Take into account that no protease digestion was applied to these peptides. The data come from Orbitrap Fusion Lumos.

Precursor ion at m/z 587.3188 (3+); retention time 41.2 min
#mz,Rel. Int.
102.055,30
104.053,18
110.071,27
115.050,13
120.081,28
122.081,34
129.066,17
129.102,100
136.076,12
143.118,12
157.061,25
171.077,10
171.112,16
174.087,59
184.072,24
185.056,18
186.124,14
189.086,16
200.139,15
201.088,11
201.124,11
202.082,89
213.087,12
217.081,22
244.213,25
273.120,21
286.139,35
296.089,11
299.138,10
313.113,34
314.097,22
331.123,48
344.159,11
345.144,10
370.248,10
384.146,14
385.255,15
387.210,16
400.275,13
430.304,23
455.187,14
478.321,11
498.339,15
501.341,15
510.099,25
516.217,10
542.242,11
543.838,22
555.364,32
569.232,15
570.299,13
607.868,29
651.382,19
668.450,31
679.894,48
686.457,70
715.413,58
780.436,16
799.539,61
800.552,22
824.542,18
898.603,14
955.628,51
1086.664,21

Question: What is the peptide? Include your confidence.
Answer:
  NSEAGSGAMGVLGKAKGLL | 0.99

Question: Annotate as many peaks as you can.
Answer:
m/z 430.304: y4
m/z 501.341: y5
m/z 686.457: y7
m/z 799.539: y8
m/z 400.275: y8^2+
m/z 898.603: y9
m/z 955.628: y10
m/z 478.321: y10^2+
m/z 1086.664: y11
m/z 543.838: y11^2+
m/z 607.868: y13^2+
m/z 651.382: y14^2+
m/z 679.894: y15^2+
m/z 715.413: y16^2+
m/z 202.082: b2
m/z 331.123: b3
m/z 184.072: b2-H2O
m/z 185.056: b2-NH3
m/z 313.113: b3-H2O
m/z 314.097: b3-NH3
m/z 384.146: b4-H2O
m/z 174.087: a2
m/z 129.066: int(AG)
m/z 143.118: int(LG-CO)
m/z 171.112: int(LG)
m/z 186.124: int(GK)
m/z 189.086: int(SE-CO)
m/z 200.139: int(KA)
m/z 201.088: int(EA)
m/z 217.081: int(SE)
m/z 273.120: int(AGSG)
m/z 385.255: int(GKAK)
m/z 102.055: E immonium
m/z 104.053: M immonium

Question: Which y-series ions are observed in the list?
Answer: y4, y5, y7, y8, y9, y10, y11, y13, y14, y15 and y16.

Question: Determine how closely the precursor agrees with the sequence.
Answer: The theoretical m/z is 587.3172, which gives an error of +2.7 ppm.